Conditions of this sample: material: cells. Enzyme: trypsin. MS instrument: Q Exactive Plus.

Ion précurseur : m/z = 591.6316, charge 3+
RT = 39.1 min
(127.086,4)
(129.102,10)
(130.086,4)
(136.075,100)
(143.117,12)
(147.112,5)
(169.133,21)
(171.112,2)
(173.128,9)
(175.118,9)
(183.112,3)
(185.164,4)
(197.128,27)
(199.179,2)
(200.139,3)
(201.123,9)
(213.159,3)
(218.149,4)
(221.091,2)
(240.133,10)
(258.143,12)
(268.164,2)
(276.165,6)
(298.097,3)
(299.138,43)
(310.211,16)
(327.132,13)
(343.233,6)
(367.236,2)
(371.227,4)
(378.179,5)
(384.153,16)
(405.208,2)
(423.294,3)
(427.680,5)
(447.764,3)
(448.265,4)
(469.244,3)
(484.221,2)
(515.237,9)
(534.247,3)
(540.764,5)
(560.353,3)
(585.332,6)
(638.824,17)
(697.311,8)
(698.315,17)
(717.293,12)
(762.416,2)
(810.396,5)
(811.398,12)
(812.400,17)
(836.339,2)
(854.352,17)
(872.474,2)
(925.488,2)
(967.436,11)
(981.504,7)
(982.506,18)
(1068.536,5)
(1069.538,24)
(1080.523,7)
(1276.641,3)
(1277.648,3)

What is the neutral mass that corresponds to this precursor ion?
1771.873 Da; that is (m/z − 1.00728) times 3.

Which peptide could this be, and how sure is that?
YYGIPVILHSDHC(+57.02)AK
Confidence in the match: high, 99%

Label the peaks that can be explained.
147.112	y1 +K
218.149	y2 +A
378.179	y3 +C(+57.02)
515.237	y4 +H
717.293	y6 +SD
854.352	y7 +H
427.680	y7++
967.436	y8 +L
484.221	y8++
1080.523	y9 +I
540.764	y9++
1276.641	y11 +PV
638.824	y11++
327.132	b2 +YY
384.153	b3 +G
129.102	y1-H2O
130.086	y1-NH3
200.139	y2-H2O
201.123	y2-NH3
836.339	y7-H2O
299.138	a2
143.117	int GI-CO
169.133	int PV-CO
171.112	int GI
185.164	int VI-CO
197.128	int PV
213.159	int VI
221.091	int YG
268.164	int GIP
298.097	int HC(+57.02)
310.211	int IPV
423.294	int IPVI
560.353	int PVILH
136.075	imm. Y
1277.648	y11 isotope
Likely also present: ISGLIYEETR (2+, m/z 590.81): y1 175.118, b3 258.143, y2 276.165, b4 371.227, y3 405.208, y4 534.247, y5 697.311, y6 810.396